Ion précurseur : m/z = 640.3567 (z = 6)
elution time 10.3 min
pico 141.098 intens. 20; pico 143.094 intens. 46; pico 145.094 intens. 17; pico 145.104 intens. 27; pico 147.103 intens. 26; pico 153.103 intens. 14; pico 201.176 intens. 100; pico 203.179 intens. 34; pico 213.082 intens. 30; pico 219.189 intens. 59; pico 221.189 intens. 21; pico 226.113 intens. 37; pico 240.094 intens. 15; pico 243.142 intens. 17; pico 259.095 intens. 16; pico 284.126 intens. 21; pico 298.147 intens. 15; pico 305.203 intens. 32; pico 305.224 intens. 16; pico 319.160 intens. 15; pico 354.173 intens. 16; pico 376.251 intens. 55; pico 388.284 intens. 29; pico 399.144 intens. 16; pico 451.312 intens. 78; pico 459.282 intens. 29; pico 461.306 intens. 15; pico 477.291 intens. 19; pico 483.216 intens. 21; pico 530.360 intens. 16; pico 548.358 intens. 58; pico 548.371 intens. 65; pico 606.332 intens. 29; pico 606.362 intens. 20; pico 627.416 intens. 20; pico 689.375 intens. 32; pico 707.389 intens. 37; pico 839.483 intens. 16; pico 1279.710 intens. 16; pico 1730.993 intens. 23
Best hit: [+304.2054]-ATETLEENK[+304.2054]PQQEPPK[+304.2054]PDADSAPK[+304.2054] (strong, 90%)
Modifications: an iTRAQ 8-plex tag on the N-terminus, an iTRAQ 8-plex tag on K9, an iTRAQ 8-plex tag on K16 and an iTRAQ 8-plex tag on K24; Theoretical neutral mass: 3836.0878 Da; Error: +2.3 ppm; Neutral mass: 3836.097 Da; Order not shown by the fragments: L5-E13, P14-A22
Peak identities:
- 451.312: y1+
- 548.371: y2+
- 376.251: b1+
- 707.389: b4+
- 689.375: b4-H2O+
- 459.282: b2-H2O+
- 606.332: b3+
- 1730.993: y11+
- 284.126: internal PDA
- 627.416: internal PPK[+304.2054]
- 477.291: b2+
- 530.360: y2-H2O+
- 1279.710: parent+++

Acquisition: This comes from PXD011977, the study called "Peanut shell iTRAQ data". Derived from Arachis hypogaea. Conditions of this sample: run type: fraction series; material: shell; extract: high-pH reversed-phase peptide fraction; itraq channels: mixed treatment conditions. The enzyme used for digestion was trypsin. Source instrument: TripleTOF 5600.